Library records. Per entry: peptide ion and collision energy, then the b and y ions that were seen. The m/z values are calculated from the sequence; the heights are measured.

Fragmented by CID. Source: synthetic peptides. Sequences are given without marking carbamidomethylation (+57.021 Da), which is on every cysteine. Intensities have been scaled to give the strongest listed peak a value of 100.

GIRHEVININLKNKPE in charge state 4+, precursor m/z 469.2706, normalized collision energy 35
```
1. 148.060 <5> y1
2. 155.429 <1> b4^3
3. 171.113 <2> b2
4. 187.108 <2> y3^2
5. 198.443 <2> b5^3
6. 232.640 <10> b4^2
7. 243.482 <4> y6^3
8. 244.129 <3> y4^2
9. 245.113 <33> y2
10. 269.161 <2> b7^3
11. 281.496 <1> y7^3
12. 297.161 <24> b5^2
13. 307.175 <2> b8^3
14. 308.177 <4> y5^2
15. 319.191 <2> y8^3
16. 327.214 <7> b3
17. 346.696 <38> b6^2
18. 357.205 <3> y9^3
19. 364.719 <8> y6^2
20. 373.208 <8> y3
21. 382.884 <4> b10^3
22. 394.900 <11> y10^3
23. 403.238 <11> b7^2
24. 420.579 <9> b11^3
25. 421.740 <16> y7^2
26. 460.259 <74> b8^2
27. 463.277 <10> b12^3
28. 464.273 <7> b4
29. 478.282 <3> y8^2
30. 487.251 <17> y4
31. 501.291 <3> b13^3
32. 516.623 <18> y13^3
33. 516.801 <18> b9^2
34. 535.304 <64> y9^2
35. 543.990 <31> b14^3
36. 568.657 <20> y14^3
37. 573.823 <33> b10^2
38. 576.341 <27> b15^3
39. 591.846 <100> y10^2
40. 593.315 <43> b5
41. 606.351 <4> y15^3
42. 615.346 <12> y5
43. 630.365 <23> b11^2
44. 641.380 <30> y11^2
45. 692.384 <9> b6
46. 694.412 <7> b12^2
47. 705.901 <7> y12^2
48. 728.430 <6> y6
49. 751.434 <2> b13^2
50. 805.468 <3> b7
51. 815.481 <1> b14^2
52. 842.473 <4> y7
53. 852.481 <1> y14^2
54. 864.007 <1> b15^2
55. 919.511 <1> b8
56. 955.557 <1> y8
57. 1032.595 <1> b9
58. 1069.600 <1> y9
59. 1146.638 <1> b10
60. 1182.684 <1> y10
```

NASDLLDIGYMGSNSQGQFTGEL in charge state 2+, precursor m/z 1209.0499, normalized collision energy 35
```
1. 388.146 <1> b4
2. 419.214 <2> y4
3. 501.230 <3> b5
4. 566.282 <6> y5
5. 614.314 <12> b6
6. 694.341 <5> y6
7. 729.341 <14> b7
8. 751.362 <7> y7
9. 842.425 <52> b8
10. 879.421 <3> y8
11. 899.447 <8> b9
12. 966.453 <8> y9
13. 1062.510 <22> b10
14. 1080.496 <8> y10
15. 1167.528 <7> y11
16. 1193.551 <27> b11
17. 1224.549 <22> y12
18. 1250.572 <4> b12
19. 1337.604 <6> b13
20. 1355.590 <25> y13
21. 1451.647 <6> b14
22. 1518.653 <12> y14
23. 1538.679 <4> b15
24. 1575.674 <100> y15
25. 1666.738 <10> b16
26. 1688.758 <14> y16
27. 1723.759 <1> b17
28. 1803.785 <21> y17
29. 1851.818 <8> b18
30. 1916.870 <5> y18
31. 1998.886 <6> b19
```

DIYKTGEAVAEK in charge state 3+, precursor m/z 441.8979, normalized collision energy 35
```
1. 147.113 <1> y1
2. 174.100 <1> y3^2
3. 223.634 <1> y4^2
4. 229.118 <6> b2
5. 259.153 <1> y5^2
6. 276.155 <1> y2
7. 311.166 <1> b5^2
8. 323.674 <1> y6^2
9. 339.676 <1> b6^2
10. 347.193 <2> y3
11. 352.185 <1> y7^2
12. 392.182 <1> b3
13. 404.198 <1> b7^2
14. 446.261 <1> y4
15. 466.756 <1> y9^2
16. 489.251 <1> b9^2
17. 517.298 <1> y5
18. 520.277 <1> b4
19. 524.769 <1> b10^2
20. 548.288 <100> y10^2
21. 589.290 <1> b11^2
22. 604.830 <1> y11^2
23. 621.324 <1> b5
24. 646.341 <1> y6
25. 678.346 <1> b6
26. 703.362 <1> y7
27. 804.410 <1> y8
28. 807.388 <1> b7
29. 878.425 <1> b8
30. 932.505 <1> y9
31. 977.494 <1> b9
32. 1048.531 <1> b10
```

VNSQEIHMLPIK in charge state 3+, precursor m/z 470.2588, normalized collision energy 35
```
1. 147.113 <1> y1
2. 179.128 <1> y3^2
3. 214.119 <18> b2
4. 260.197 <1> y2
5. 301.151 <3> b3
6. 301.191 <3> y5^2
7. 357.250 <6> y3
8. 369.720 <7> y6^2
9. 404.701 <1> b7^2
10. 426.262 <19> y7^2
11. 429.209 <1> b4
12. 470.221 <1> b8^2
13. 470.334 <1> y4
14. 526.763 <1> b9^2
15. 554.813 <8> y9^2
16. 558.252 <3> b5
17. 575.290 <2> b10^2
18. 601.374 <5> y5
19. 631.832 <1> b11^2
20. 655.350 <100> y11^2
21. 671.336 <1> b6
22. 738.433 <2> y6
23. 808.395 <1> b7
24. 851.517 <1> y7
25. 939.435 <1> b8
26. 980.560 <1> y8
27. 1052.519 <1> b9
28. 1149.572 <1> b10
```

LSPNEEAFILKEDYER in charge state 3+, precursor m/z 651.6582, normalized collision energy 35
```
1. 201.123 <42> b2
2. 234.116 <1> y3^2
3. 298.176 <1> b3
4. 304.162 <1> y2
5. 356.151 <3> y5^2
6. 412.219 <2> b4
7. 420.198 <7> y6^2
8. 467.225 <14> y3
9. 476.740 <6> y7^2
10. 533.282 <13> y8^2
11. 541.262 <10> b5
12. 582.252 <7> y4
13. 606.817 <15> y9^2
14. 642.335 <40> y10^2
15. 670.304 <2> b6
16. 686.361 <2> b12^2
17. 706.856 <51> y11^2
18. 711.294 <16> y5
19. 741.341 <4> b7
20. 743.875 <8> b13^2
21. 825.406 <1> b14^2
22. 828.399 <65> y13^2
23. 839.389 <7> y6
24. 888.410 <6> b8
25. 889.928 <6> b15^2
26. 920.442 <100> y15^2
27. 952.473 <4> y7
28. 1001.494 <3> b9
29. 1065.557 <1> y8
30. 1114.578 <2> b10
31. 1212.626 <1> y9
32. 1242.673 <1> b11
33. 1283.663 <1> y10
34. 1412.706 <1> y11
```

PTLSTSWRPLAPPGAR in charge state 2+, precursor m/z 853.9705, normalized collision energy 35
```
1. 246.156 <1> y2
2. 303.178 <1> y3
3. 312.192 <1> b3
4. 399.224 <4> b4
5. 400.230 <5> y4
6. 465.246 <1> b8^2
7. 467.783 <2> y9^2
8. 497.283 <48> y5
9. 500.271 <1> b5
10. 560.822 <7> y10^2
11. 568.320 <14> y6
12. 570.314 <8> b10^2
13. 587.304 <2> b6
14. 604.338 <7> y11^2
15. 654.862 <9> y12^2
16. 681.404 <5> y7
17. 698.378 <8> y13^2
18. 702.885 <2> b13^2
19. 731.396 <6> b14^2
20. 754.920 <17> y14^2
21. 773.383 <4> b7
22. 778.457 <100> y8
23. 805.444 <6> y15^2
24. 929.484 <42> b8
25. 934.558 <3> y9
26. 1026.537 <2> b9
27. 1120.637 <3> y10
28. 1139.621 <12> b10
29. 1207.669 <1> y11
30. 1210.658 <81> b11
31. 1307.711 <5> b12
32. 1308.717 <1> y12
33. 1404.763 <1> b13
34. 1461.785 <3> b14
35. 1532.822 <27> b15
```

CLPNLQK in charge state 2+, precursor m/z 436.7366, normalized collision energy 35
```
1. 147.113 <1> y1
2. 274.122 <31> b2
3. 275.171 <3> y2
4. 300.179 <4> y5^2
5. 356.721 <1> y6^2
6. 371.175 <1> b3
7. 388.255 <1> y3
8. 485.218 <1> b4
9. 502.298 <1> y4
10. 598.302 <1> b5
11. 599.351 <100> y5
12. 712.435 <1> y6
13. 726.360 <2> b6
```

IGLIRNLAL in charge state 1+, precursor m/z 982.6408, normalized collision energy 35
```
1. 284.197 <2> b3
2. 397.281 <3> b4
3. 553.382 <28> b5
4. 586.367 <7> y5
5. 667.425 <18> b6
6. 699.451 <4> y6
7. 780.509 <12> b7
8. 812.535 <4> y7
9. 851.546 <49> b8
10. 869.557 <100> y8
```

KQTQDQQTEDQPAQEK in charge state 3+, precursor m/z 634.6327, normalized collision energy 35
```
1. 238.129 <1> y4^2
2. 257.161 <2> b2
3. 276.155 <9> y2
4. 286.656 <6> y5^2
5. 301.151 <1> b5^2
6. 350.685 <1> y6^2
7. 358.208 <2> b3
8. 365.180 <2> b6^2
9. 404.214 <6> y3
10. 408.198 <4> y7^2
11. 429.209 <10> b7^2
12. 472.720 <5> y8^2
13. 475.251 <4> y4
14. 479.733 <15> b8^2
15. 486.267 <5> b4
16. 523.243 <12> y9^2
17. 544.254 <23> b9^2
18. 572.304 <100> y5
19. 587.273 <8> y10^2
20. 601.294 <30> b5
21. 601.768 <30> b10^2
22. 651.302 <4> y11^2
23. 665.797 <78> b11^2
24. 700.362 <16> y6
25. 708.815 <5> y12^2
26. 714.323 <2> b12^2
27. 729.353 <13> b6
28. 749.842 <11> b13^2
29. 772.845 <3> y13^2
30. 813.871 <35> b14^2
31. 815.389 <51> y7
32. 823.369 <8> y14^2
33. 857.411 <13> b7
34. 878.393 <26> b15^2
35. 887.398 <1> y15^2
36. 944.432 <19> y8
37. 958.459 <6> b8
38. 1045.480 <14> y9
39. 1087.501 <5> b9
40. 1173.538 <1> y10
41. 1202.528 <4> b10
42. 1301.597 <1> y11
43. 1330.587 <3> b11
44. 1416.624 <1> y12
45. 1498.677 <1> b13
```